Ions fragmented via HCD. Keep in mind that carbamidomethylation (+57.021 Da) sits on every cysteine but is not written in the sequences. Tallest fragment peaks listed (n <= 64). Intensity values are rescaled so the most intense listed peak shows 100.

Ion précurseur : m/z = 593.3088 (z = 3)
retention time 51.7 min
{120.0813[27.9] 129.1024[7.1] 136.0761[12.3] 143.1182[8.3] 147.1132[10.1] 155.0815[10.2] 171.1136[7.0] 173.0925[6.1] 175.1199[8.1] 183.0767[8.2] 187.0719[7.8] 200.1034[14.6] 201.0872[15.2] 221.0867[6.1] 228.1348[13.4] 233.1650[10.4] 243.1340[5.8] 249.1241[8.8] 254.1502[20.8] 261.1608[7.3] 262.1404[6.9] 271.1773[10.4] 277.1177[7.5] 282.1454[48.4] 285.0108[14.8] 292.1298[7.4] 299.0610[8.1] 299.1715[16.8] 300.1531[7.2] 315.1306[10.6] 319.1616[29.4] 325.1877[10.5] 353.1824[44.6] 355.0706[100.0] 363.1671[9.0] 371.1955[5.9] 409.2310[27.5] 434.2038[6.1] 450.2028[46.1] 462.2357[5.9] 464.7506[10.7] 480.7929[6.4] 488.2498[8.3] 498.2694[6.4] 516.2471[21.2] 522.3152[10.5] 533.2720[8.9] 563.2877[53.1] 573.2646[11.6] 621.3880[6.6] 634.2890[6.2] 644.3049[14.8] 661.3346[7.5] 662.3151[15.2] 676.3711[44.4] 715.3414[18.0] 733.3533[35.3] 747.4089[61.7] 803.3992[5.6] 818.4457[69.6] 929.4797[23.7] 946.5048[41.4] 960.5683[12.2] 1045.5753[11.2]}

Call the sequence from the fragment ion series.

Neutral precursor mass: 1776.905 Da, from m/z 593.3088 at charge 3+.

Reading the y ions from the C-terminus, with water plus a proton (19.018) as the start:
y1 147.1132: +128.0954 = K
y2 262.1404: +115.0272 = D
y3 319.1616: +57.0212 = G
y4 450.2028: +131.0412 = M
y5 563.2877: +113.0849 = L/I
y6 676.3711: +113.0834 = L/I
y7 747.4089: +71.0378 = A
y8 818.4457: +71.0368 = A
y9 946.5048: +128.0591 = Q
y10 1045.5753: +99.0705 = V
Final y -> MH+: 732.34 = a gap, not read here

b ladder, starting at 1.007 for a proton, read from the N-terminus:
b2 201.0872: +200.0799 = tentatively A + E, order unknown
b3 300.1531: +99.0659 = V
b4 371.1955: +71.0424 = A
b? 662.3151: +291.1196 = tentatively Q + Y, order unknown
b? 733.3533: +71.0382 = A

Putting the steps together: [200.0799]VA[291.1196]AVQAALLMGDK. This is not a full sequence. Any L could be I.

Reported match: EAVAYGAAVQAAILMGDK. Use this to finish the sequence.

- EA: calculated 200.080, observed 200.0799
- YGA: calculated 291.122, observed 291.1196
Its calculated mass is 1776.908 Da, and the precursor gives 1776.905.

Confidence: 99%
Annotated peaks: y1-H2O at 129.1024, imm Y at 136.0761, int. AV-CO at 143.1182, y1 at 147.1132, int. AV at 171.1136, a2 at 173.0925, b2-H2O at 183.0767, int. QA at 200.1034, b2 at 201.0872, int. VQ at 228.1348, y2 at 262.1404, y5 2+ at 282.1454, int. AYG at 292.1298, int. AVQ at 299.1715, b3 at 300.1531, y3 at 319.1616, b4-H2O at 353.1824, int. AYGA at 363.1671, b4 at 371.1955, y4 at 450.2028, y9-H2O 2+ at 464.7506, b5-H2O at 516.2471, y5 at 563.2877, b6-H2O at 573.2646, b7-H2O at 644.3049, b7 at 662.3151, y6 at 676.3711, b8-H2O at 715.3414, b8 at 733.3533, y7 at 747.4089, y8 at 818.4457, y9-NH3 at 929.4797, y9 at 946.5048, y10 at 1045.5753